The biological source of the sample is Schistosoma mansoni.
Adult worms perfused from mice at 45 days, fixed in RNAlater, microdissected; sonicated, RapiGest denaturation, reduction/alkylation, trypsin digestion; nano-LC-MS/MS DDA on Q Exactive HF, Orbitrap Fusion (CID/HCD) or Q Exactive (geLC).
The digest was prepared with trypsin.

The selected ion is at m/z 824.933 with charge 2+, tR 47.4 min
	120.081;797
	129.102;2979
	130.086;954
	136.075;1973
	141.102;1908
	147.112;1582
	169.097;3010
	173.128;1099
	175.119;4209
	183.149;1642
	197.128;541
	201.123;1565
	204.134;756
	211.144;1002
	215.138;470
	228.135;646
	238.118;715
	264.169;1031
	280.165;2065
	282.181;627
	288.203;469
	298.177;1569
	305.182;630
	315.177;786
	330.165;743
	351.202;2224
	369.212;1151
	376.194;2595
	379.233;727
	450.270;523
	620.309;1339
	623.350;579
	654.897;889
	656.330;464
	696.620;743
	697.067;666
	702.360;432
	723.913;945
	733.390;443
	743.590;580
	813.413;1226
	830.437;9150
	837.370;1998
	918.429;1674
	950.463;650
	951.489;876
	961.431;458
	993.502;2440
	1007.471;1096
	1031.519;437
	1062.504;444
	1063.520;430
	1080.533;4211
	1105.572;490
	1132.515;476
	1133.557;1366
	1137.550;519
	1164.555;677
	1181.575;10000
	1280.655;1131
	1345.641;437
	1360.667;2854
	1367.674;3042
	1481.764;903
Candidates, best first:
#1 APLSVTSYPIGHNHR - confident
PTMs: none; Calculated mass: 1647.8481 Da; Explained intensity: 61%; Cleavages seen: 9 of 14; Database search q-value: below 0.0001; Order not fixed by the main ion series: A1-P2, I10-H14
Peaks accounted for:
m/z 175.119: y1
m/z 733.390: y6
m/z 830.437: y7
m/z 993.502: y8
m/z 1080.533: y9
m/z 1181.575: y10
m/z 1280.655: y11
m/z 1367.674: y12
m/z 169.097: b2
m/z 282.181: b3
m/z 369.212: b4
m/z 813.413: y7-NH3
m/z 1164.555: y10-NH3
m/z 264.169: b3-H2O
m/z 351.202: b4-H2O
m/z 450.270: b5-H2O
m/z 141.102: a2
m/z 173.128: internal LS-CO
m/z 183.149: internal PL-CO
m/z 201.123: internal LS
m/z 211.144: internal PL
m/z 280.165: internal PLS-H2O
m/z 298.177: internal PLS
m/z 656.330: internal PIGHNH
m/z 136.075: Y immonium